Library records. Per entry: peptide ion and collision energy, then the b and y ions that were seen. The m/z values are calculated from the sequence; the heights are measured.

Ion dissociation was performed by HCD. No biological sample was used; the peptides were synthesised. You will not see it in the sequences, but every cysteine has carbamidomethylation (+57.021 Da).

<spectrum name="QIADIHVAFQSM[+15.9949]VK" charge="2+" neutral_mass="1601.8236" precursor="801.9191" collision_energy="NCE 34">
<mz_array>147.113 242.150 246.181 428.214 541.298 755.376 925.481</mz_array>
<intensity_array>100.00 15.71 25.54 35.25 20.78 42.19 17.50</intensity_array>
<label>"y1" "b2" "y2" "b4" "b5" "y6" "y8"</label>
</spectrum>

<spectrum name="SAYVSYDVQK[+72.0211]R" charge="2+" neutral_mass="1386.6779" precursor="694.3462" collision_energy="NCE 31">
<mz_array>159.076 175.119 322.140 375.235 421.208 440.730 484.246 503.294 508.240 602.362 717.389 786.330 880.452 967.484 1066.553 1229.616</mz_array>
<intensity_array>15.75 54.35 54.44 8.58 7.52 0.57 0.62 13.29 4.05 21.58 17.38 2.14 22.67 100.00 19.27 1.26</intensity_array>
<label>"b2" "y1" "b3" "y2" "b4" "y6^2+" "y7^2+" "y3" "b5" "y4" "y5" "b7" "y6" "y7" "y8" "y9"</label>
</spectrum>

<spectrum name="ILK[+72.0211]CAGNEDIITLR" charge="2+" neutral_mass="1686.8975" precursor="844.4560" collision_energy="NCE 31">
<mz_array>175.119 227.175 288.203 389.251 427.292 430.248 502.335 615.419 658.359 715.381 730.446 731.372 829.424 859.488 958.466 973.531 1030.553 1101.590 1186.577 1299.661 1513.793</mz_array>
<intensity_array>31.74 23.38 18.15 56.54 68.51 0.76 29.22 28.39 0.15 3.22 24.93 0.16 0.45 22.28 0.13 16.03 87.06 100.00 0.06 0.48 0.45</intensity_array>
<label>"y1" "b2" "y2" "y3" "b3" "y7^2+" "y4" "y5" "b5" "b6" "y6" "y12^2+" "b7" "y7" "b8" "y8" "y9" "y10" "b10" "b11" "b13"</label>
</spectrum>

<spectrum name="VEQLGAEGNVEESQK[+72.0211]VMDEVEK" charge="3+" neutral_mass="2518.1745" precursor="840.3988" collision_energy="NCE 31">
<mz_array>147.113 229.118 276.155 357.177 375.224 425.205 470.261 504.266 525.263 527.282 589.292 598.320 619.293 632.808 727.362 750.334 784.384 811.385 835.897 849.402 896.917 898.427 961.438 997.495 1049.518 1082.010 1126.537 1177.577 1255.580 1264.609 1393.651 1470.671 1522.694 1621.763 1670.787 1769.855</mz_array>
<intensity_array>37.50 44.92 21.24 89.55 20.45 1.20 20.95 31.57 13.37 19.62 2.80 28.00 38.38 3.44 15.86 97.46 6.49 1.48 2.98 100.00 1.17 16.58 1.57 18.36 42.68 0.31 6.14 6.26 2.35 22.83 20.90 6.82 15.65 0.76 0.45 1.01</intensity_array>
<label>"y1" "b2" "y2" "b3" "y3" "y7^2+" "b4" "y4" "y8^2+" "b5" "y9^2+" "b6" "y5" "y10^2+" "b7" "y6" "b8" "y13^2+" "b15^2+" "y7" "y15^2+" "b9" "y16^2+" "b10" "y8" "y19^2+" "b11" "y9" "b12" "y10" "y11" "b14" "y12" "y13" "b15" "b16"</label>
</spectrum>